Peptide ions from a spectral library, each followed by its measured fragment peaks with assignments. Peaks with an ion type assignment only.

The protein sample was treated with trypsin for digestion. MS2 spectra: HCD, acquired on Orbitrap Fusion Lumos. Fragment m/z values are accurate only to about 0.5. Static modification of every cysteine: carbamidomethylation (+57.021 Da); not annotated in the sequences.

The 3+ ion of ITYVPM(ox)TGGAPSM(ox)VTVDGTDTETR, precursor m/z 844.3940
276.15 13 y2
360.21 67 b3-H2O
361.25 12 b3-H2O isotope
378.24 34 b3
449.31 28 a4
477.32 26 b4
506.24 15 y4
621.30 12 y5
722.39 17 y6
762.99 24 y14++
779.39 56 y7
780.41 24 y7 isotope
894.40 100 y8
895.45 36 y8 isotope
993.43 45 y9
994.43 25 y9 isotope
1007.52 23 b10
1008.54 13 b10 isotope
1028.26 30 y20++
1094.56 67 y10
1095.54 27 y10 isotope
1193.60 21 y11
1194.59 14 y11 isotope
Confidence in the match: firm